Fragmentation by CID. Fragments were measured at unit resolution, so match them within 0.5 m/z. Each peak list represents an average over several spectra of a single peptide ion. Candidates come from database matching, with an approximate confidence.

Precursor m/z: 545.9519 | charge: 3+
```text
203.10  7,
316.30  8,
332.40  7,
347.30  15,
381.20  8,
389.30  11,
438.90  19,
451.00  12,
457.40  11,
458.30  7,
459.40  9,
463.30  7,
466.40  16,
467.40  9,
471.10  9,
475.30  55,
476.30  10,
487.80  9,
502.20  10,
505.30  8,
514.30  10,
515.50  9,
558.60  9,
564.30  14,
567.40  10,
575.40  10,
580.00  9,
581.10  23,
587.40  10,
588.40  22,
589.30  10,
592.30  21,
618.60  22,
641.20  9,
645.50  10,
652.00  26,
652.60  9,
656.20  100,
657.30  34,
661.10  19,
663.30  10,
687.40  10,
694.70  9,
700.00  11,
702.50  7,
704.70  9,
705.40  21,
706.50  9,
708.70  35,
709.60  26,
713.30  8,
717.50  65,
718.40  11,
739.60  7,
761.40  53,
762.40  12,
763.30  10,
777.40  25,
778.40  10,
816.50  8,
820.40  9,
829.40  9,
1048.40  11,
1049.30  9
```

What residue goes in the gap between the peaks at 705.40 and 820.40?
With a residue mass of 115.03, aspartate (D) matches the gap of 115.00.

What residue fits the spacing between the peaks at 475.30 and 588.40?
The residue mass of leucine or isoleucine (L/I) is 113.08, which matches the gap of 113.10.

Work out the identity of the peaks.
b2: 203.10
b3: 316.30
y3: 347.30
b4: 463.30
y8 2+: 466.40
y4: 475.30
y4 iso1: 476.30
a5: 564.30
y10 2+: 587.40
y5: 588.40
y5 iso1: 589.30
b5: 592.30
b11 2+: 645.50
y11 2+: 661.10
b6-H2O: 687.40
y6: 702.50
b6: 705.40
b6 iso1: 706.50
y12 2+: 717.50
y7: 816.50
b7: 820.40
b9: 1048.40
b9 iso1: 1049.30

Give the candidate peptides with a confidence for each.
1. AMLFELDNNIQSLK | 0.99

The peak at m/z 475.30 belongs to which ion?
The identity of the m/z 475.30 peak is y4: the last 4 residues (QSLK), charge 1+.

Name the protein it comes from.
PKHD-type hydroxylase YbiX (ybiX, P75779), residues 186 to 199.

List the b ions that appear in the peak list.
b2, b3, b4, b5, b6, b7, b9 and b11.

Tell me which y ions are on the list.
y3, y4, y5, y6, y7, y8, y10, y11 and y12.